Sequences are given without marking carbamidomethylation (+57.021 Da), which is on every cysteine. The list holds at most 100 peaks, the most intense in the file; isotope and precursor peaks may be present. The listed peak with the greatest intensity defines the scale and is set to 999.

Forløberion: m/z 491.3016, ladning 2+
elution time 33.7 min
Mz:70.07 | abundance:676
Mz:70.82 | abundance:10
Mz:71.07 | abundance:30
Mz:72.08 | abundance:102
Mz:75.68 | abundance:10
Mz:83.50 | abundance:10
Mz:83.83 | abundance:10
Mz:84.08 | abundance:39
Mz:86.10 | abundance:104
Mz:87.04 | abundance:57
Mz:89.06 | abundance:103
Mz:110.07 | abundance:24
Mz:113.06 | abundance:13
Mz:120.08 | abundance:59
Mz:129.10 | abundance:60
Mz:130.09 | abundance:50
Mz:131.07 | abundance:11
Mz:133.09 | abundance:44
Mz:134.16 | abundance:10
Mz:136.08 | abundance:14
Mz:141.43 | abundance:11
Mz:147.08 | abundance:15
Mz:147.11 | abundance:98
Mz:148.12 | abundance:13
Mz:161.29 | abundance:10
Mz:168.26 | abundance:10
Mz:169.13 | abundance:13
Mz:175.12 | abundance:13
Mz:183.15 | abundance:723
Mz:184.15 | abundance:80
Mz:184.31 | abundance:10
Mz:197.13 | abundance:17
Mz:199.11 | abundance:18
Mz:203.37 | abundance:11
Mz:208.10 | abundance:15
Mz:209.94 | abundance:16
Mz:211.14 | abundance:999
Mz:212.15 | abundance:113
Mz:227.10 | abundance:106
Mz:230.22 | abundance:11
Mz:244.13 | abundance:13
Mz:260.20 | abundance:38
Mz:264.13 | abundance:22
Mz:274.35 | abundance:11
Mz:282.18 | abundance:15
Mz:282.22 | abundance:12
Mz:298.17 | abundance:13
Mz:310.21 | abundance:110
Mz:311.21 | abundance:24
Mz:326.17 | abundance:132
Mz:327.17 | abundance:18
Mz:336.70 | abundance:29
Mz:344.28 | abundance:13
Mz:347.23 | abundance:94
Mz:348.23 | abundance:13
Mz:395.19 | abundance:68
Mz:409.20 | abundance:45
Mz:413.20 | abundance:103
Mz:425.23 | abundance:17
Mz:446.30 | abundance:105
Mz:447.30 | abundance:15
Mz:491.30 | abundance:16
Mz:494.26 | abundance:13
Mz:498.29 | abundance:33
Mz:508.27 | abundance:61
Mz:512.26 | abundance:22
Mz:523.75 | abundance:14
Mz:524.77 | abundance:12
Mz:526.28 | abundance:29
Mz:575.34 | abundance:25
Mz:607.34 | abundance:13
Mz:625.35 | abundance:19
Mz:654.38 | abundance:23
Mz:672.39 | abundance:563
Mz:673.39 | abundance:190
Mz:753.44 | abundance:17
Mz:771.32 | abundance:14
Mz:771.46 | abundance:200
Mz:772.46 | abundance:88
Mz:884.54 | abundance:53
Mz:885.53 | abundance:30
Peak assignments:
- 211.14: b2
- 183.15: a2
- 70.07: immonium P
- 672.39: y6
- 771.46: y7
- 673.39: y6 13C
- 326.17: int(VPE)
- 212.15: b2 13C
- 310.21: b3
- 227.10: int(PE)
- 446.30: y4
- 86.10: immonium L/I
- 413.20: int(PEVS)
- 72.08: immonium V
- 147.11: y1
- 347.23: y3
- 772.46: y7 13C
- 184.15: a2 13C
- 129.10: y1-18
- 884.54: y8
- 130.09: y1-17
- 84.08: immonium K-17
- 260.20: y2
- 71.07: immonium P 13C
- 336.70: y6(2+)
- 575.34: y5
- 311.21: b3 13C
- 654.38: y6-18
- 327.17: int(VPE) 13C
- 199.11: int(PE-28)
- 197.13: int(VP)
- 425.23: int(VPEV)
- 753.44: y7-18
- 491.30: precursor(2+)
- 447.30: y4 13C
- 348.23: y3 13C
- 148.12: y1 13C
- 169.13: int(VP-28)
- 282.22: a3
Candidate: PLVPEVSIK (firm, 99%)
Elemental formula: C46H80N10O13; Theoretical neutral mass: 980.5906 Da; From protein: Multifunctional protein CAD (CAD, P27708); Protein positions: 157-165; Protein's organism: Homo sapiens

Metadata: Organism(s): Homo sapiens. The sample: strain: HepG2; material: cell lysate; genotype: stable expression of FLAG-tagged CAD; treatment: pull-down with bait FLAG-CAD; extract: anti-FLAG M2 affinity purification, on-bead tryptic digest. The protease used was trypsin. The peptide ions were fragmented by HCD; the mass spectrometer was Q Exactive.